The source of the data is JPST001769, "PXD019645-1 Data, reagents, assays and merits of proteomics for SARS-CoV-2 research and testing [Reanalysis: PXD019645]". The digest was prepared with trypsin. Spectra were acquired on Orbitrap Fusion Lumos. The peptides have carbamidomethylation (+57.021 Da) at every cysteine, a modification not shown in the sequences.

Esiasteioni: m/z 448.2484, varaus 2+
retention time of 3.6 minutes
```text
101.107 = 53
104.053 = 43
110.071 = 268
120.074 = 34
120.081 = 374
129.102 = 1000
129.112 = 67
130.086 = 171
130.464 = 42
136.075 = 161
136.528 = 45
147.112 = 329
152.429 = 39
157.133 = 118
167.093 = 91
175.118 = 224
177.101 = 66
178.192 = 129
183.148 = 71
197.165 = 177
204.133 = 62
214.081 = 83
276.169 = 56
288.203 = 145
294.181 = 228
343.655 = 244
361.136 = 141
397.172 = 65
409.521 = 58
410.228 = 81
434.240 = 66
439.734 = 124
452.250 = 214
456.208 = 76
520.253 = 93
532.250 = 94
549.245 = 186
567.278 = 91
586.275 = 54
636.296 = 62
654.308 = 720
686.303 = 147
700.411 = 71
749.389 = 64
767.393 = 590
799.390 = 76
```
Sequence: KLSDGTFK, 0.99
Elemental formula: C40H66N10O13 | Error: +1.3 ppm | Matched intensity: 58% | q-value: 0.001 | Residues whose order the peaks leave open: G5-T6
Annotated peaks:
y1: 147.112
y2: 294.181
y4: 452.250
y5: 567.278
y6: 654.308
y7: 767.393
b7: 749.389
y1-H2O: 129.102
y1-NH3: 130.086
y2-H2O: 276.169
y4-H2O: 434.240
y6-H2O: 636.296
a1: 101.107
parent-NH3^2: 439.734
int(SDGT): 361.136
Imm-F: 120.081